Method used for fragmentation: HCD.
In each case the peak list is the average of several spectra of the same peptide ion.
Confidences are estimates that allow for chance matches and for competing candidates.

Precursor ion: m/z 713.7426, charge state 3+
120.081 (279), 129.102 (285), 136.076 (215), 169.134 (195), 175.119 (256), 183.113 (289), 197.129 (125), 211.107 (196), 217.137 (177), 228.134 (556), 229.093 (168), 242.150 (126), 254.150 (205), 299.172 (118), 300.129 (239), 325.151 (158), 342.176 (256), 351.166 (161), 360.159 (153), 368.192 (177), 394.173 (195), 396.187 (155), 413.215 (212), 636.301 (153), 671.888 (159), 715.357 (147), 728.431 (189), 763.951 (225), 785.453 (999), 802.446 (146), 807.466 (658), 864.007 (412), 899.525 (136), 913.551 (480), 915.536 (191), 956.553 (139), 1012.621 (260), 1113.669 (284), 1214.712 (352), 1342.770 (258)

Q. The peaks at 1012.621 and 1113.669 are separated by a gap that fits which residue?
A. A residue mass of 101.048, that of threonine (T), matches the observed gap of 101.048.

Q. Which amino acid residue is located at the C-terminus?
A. R, arginine.

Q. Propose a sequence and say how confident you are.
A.
1) LNNALSAIQTTVKPISEIAR 99%

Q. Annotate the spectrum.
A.
y(1): 175.119
b(2)-NH3: 211.107
b(2): 228.134
internal NN: 229.093
internal IQ: 242.150
internal NAL: 299.172
internal NNA: 300.129
b(3)-NH3: 325.151
b(3): 342.176
b(4)-NH3: 396.187
b(4): 413.215
y(12)^2: 671.888
y(13)^2: 728.431
y(14)^2: 763.951
y(7): 785.453
y(15)^2: 807.466
y(16)^2: 864.007
y(17)^2: 899.525
y(8): 913.551
y(18)^2: 956.553
y(9): 1012.621
y(10): 1113.669
y(11): 1214.712
y(12): 1342.770

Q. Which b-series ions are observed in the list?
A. b2, b3 and b4.

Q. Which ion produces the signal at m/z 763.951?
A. At m/z 763.951: y(14)^2, corresponding to the last 14 residues (AIQTTVKPISEIAR), charge 2+.

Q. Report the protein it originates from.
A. Uncharacterized HTH-type transcriptional regulator YbcM (ybcM, P77634), residues 215 to 234.

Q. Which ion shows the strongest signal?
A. m/z 785.453 corresponds to y(7), i.e. the last 7 residues (PISEIAR), charge 1+.